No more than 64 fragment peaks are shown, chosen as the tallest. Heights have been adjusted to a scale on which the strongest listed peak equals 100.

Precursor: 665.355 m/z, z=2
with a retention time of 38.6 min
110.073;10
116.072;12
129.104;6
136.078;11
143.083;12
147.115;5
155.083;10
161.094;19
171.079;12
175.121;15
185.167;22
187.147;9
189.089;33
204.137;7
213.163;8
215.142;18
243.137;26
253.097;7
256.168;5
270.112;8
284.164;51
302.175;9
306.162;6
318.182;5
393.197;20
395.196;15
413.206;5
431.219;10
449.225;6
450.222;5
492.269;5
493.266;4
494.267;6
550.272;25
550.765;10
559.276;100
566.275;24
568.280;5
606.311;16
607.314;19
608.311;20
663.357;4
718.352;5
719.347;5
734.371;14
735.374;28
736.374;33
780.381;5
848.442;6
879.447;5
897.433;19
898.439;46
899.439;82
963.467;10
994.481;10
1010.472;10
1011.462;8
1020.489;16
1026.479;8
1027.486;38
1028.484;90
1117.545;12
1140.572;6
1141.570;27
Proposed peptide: LVPGN(+0.98)GQITMNGK - 99%
PTMs: deamidation on N5; Monoisotopic mass: 1328.6758 Da; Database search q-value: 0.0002; Measured neutral mass: 1328.695 Da
Fragment matches: 147.115 y1; 204.137 y2; 318.182 y3; 449.225 y4; 550.272 y5; 663.357 y6; 848.442 y8; 963.467 y9; 1020.489 y10; 1117.545 y11; 559.276 y11++; 213.163 b2; 129.104 y1-H2O; 550.765 y11-NH3++; 185.167 a2; 270.112 internal PGN(+0.98); 568.280 internal PGN(+0.98)GQI

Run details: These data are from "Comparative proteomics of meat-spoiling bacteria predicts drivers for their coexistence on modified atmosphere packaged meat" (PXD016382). The peptides result from digestion with trypsin. Mass spectrometer: Q Exactive HF-X. Fragmentation method: HCD.